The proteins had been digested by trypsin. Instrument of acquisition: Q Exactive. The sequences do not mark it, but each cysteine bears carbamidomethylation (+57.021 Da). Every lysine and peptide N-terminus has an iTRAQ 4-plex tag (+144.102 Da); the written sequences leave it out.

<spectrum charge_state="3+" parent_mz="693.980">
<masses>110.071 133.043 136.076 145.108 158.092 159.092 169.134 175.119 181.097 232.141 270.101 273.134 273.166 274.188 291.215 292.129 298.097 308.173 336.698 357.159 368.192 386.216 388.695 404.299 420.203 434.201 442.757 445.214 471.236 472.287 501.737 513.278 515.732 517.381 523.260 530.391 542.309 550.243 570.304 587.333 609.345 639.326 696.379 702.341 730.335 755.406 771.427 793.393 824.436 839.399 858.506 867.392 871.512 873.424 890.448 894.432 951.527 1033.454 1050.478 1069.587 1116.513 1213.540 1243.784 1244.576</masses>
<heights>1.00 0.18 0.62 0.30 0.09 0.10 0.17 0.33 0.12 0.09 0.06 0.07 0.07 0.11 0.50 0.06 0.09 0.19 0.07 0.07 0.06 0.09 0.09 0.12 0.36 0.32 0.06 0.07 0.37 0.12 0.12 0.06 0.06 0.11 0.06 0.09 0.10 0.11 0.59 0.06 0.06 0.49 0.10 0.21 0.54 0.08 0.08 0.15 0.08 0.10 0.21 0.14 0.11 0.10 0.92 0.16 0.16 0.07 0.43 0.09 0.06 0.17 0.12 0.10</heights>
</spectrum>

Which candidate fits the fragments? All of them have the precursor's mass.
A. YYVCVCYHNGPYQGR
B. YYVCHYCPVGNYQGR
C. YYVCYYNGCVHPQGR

Answer: B

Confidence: 0.99
What each peak is: 110.071: imm(H) | 133.043: imm(C(cam)) | 136.076: imm(Y) | 145.108: whole tag | 158.092: y1-NH3 | 175.119: y1 | 232.141: y2 | 270.101: int CH-CO | 292.129: int YQ | 298.097: int CH | 308.173: b1 | 357.159: int CPV | 368.192: int PVGN | 434.201: b5++ | 471.236: b2 | 515.732: b6++ | 523.260: y4 | 542.309: a3 | 570.304: b3 | 702.341: a4 | 730.335: b4 | 793.393: y7 | 839.399: a5 | 867.392: b5 | 873.424: y8-NH3 | 890.448: y8 | 1033.454: y9-NH3 | 1050.478: y9 | 1213.540: y10